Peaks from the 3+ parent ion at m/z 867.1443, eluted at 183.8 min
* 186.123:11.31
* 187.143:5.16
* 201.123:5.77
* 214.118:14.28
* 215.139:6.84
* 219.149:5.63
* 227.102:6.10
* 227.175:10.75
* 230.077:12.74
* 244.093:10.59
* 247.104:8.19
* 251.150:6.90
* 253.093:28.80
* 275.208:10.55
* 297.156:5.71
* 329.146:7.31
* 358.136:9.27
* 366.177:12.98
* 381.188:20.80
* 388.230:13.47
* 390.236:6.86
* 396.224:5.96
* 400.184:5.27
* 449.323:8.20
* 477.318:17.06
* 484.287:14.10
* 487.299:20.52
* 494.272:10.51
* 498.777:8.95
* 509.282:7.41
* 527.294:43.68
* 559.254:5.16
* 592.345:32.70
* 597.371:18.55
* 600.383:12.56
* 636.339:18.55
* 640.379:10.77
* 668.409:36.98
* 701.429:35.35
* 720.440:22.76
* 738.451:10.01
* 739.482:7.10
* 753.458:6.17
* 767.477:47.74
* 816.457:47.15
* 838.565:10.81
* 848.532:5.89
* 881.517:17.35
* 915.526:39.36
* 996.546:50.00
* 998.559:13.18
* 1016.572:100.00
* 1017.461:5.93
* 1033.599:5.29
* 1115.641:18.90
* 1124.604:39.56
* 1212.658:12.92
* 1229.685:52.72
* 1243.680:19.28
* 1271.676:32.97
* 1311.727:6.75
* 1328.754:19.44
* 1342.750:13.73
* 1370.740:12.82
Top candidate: VRLDIAVNDQFVNVTVDTIVAAAR (confidence 0.99)
Chemical formula: C114H191N33O36
Intensity explained: 71%
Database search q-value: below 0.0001
Source protein: P-II family protein (CT0134, Q8KG34)
Order taken from the database: V1-D4, A21-R24
Peak assignments: 186.123 is internal VN-CO; 187.143 is internal TI-CO; 201.123 is internal VT; 214.118 is internal VN; 215.139 is internal TI; 230.077 is internal ND; 244.093 is internal DQ; 329.146 is internal VND; 358.136 is internal NDQ; 388.230 is y(4); 400.184 is internal AVND; 484.287 is b(4); 487.299 is y(5); 498.777 is b(9)++; 597.371 is b(5); 600.383 is y(6); 636.339 is b(11)++; 668.409 is b(6); 701.429 is y(7); 739.482 is a(7); 767.477 is b(7); 816.457 is y(8); 881.517 is b(8); 915.526 is y(9); 996.546 is b(9); 998.559 is y(10)-H2O; 1016.572 is y(10); 1115.641 is y(11); 1124.604 is b(10); 1212.658 is y(12)-NH3; 1229.685 is y(12); 1243.680 is a(11); 1271.676 is b(11); 1311.727 is y(13)-NH3; 1328.754 is y(13); 1342.750 is a(12); 1370.740 is b(12)

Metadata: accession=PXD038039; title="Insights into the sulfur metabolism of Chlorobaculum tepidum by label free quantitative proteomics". Species sampled: Chlorobaculum tepidum TLS. The sample: material: whole cell lysate; time: 40 hours post incubation. Proteolytic enzyme: trypsin. Fragmentation = HCD.